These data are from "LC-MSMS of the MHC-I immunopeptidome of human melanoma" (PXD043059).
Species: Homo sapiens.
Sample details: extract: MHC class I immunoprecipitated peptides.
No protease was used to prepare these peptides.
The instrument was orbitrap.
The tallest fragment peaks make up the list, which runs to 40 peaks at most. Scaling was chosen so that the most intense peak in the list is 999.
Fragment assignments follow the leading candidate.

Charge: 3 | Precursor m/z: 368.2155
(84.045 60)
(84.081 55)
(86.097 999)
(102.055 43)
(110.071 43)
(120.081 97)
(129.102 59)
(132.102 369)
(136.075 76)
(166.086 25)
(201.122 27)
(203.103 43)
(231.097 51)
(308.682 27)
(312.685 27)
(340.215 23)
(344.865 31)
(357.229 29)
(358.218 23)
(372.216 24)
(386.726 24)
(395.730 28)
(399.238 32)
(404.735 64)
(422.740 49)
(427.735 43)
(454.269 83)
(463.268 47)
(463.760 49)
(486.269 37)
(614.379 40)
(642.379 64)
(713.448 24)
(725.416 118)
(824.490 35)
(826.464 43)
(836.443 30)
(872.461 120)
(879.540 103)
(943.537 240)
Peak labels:
86.097,immonium L/I
132.102,y1+
872.461,b7+
725.416,b6-H2O+
642.379,b5+
84.045,immonium E-H2O
84.081,immonium K-NH3
231.097,TE internal
102.055,immonium E
427.735,b7-H2O++
203.103,TE-CO internal
614.379,a5+
486.269,b8++
312.685,b5-H2O++
372.216,b6++
Ranked matches:
* M[Oxidation]PRKITEVL (0.95)
Modified residues: oxidation on M1; Formula: C48H87N13O14S; Explained intensity: 61%; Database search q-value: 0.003; Measured neutral mass: 1101.625 Da